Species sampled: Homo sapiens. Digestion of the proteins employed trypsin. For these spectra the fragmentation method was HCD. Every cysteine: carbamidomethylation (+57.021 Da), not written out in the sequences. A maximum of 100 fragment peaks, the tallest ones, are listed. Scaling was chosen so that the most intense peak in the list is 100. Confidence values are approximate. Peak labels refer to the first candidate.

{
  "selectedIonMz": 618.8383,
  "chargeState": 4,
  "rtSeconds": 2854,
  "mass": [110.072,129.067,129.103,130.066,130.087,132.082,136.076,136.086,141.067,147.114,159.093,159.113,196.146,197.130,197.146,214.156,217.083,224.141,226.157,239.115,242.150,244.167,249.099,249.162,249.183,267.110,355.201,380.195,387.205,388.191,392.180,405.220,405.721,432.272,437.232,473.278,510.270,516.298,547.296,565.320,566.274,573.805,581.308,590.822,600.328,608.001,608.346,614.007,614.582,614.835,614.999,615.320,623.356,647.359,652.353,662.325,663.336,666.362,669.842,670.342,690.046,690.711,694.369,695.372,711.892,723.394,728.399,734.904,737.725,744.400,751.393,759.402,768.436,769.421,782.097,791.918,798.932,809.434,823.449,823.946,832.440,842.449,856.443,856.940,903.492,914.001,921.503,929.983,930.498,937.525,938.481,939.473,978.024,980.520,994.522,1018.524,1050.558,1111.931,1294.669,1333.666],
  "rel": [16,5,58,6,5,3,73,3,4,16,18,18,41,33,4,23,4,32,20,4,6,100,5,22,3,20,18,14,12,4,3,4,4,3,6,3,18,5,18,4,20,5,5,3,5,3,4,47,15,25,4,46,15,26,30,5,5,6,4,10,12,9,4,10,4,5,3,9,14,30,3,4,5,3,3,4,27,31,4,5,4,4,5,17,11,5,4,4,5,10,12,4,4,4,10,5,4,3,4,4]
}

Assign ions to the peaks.
ion	m/z
y1 +K	147.114
y2 +P	244.167
y4 +HE	510.270
y5 +I	623.356
y6 +W	809.434
y7 +K	937.525
y9²⁺ +GW	590.822
y10²⁺ +L	647.359
y14³⁺	614.007
y15²⁺ +D	978.024
y15³⁺	652.353
y16³⁺ +I	690.046
y17³⁺ +Y	744.400
y18³⁺ +L	782.097
b2 +QL	242.150
b3 +Y	405.220
b16²⁺	1050.558
y1-H2O	129.103
y1-NH3	130.087
y2-H2O	226.157
y3-H2O	355.201
b2-H2O	224.141
b3-H2O	387.205
b3-NH3	388.191
b5-H2O	615.320
b9-H2O²⁺	581.308
b11-H2O²⁺	666.362
b12-H2O²⁺	759.402
b13-H2O²⁺	823.449
b13-NH3²⁺	823.946
a2	214.156
p-NH3⁴⁺	614.582
int. HE-CO	239.115
int. HE-H2O	249.099
int. HE	267.110
int. IHE	380.195
int. FRK	432.272
int. WIH	437.232
int. WIHE	566.274
imm(H)	110.072
imm(Y)	136.076
imm(W)	159.093
p-NH3⁴⁺+i	614.835

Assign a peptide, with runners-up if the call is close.
QLYIDFRKDLGWKWIHEPK 99%

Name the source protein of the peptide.
Transforming growth factor beta-1 proprotein (TGFB1, P01137), residues 297 to 315.